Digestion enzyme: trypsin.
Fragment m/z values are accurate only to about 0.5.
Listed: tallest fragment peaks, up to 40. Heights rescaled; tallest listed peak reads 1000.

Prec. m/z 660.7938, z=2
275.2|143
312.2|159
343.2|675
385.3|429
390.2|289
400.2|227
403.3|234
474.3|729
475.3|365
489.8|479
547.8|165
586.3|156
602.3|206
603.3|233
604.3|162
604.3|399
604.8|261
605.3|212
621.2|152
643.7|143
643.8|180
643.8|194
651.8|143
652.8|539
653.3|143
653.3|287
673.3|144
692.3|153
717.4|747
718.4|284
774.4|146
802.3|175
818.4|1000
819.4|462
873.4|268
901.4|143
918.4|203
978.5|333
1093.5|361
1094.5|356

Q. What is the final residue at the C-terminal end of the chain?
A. K (lysine).

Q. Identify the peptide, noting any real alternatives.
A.
  LNDC(cam)TNEAQQK: 99%

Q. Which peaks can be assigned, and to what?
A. 275.2 y2; 403.3 y3; 474.3 y4; 603.3 y5; 717.4 y6; 818.4 y7; 978.5 y8; 489.8 y8^2+; 1093.5 y9; 343.2 b3; 604.3 b5; 918.4 b8; 385.3 y3-H2O; 901.4 b8-NH3; 586.3 b5-H2O or y5-NH3; 651.8 p-H2O^2+; 819.4 y7 isotope

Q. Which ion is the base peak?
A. Ion: y7. m/z: 818.4. Corresponds to the last 7 residues (TNEAQQK), charge 1+.

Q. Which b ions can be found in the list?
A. b3, b5 and b8.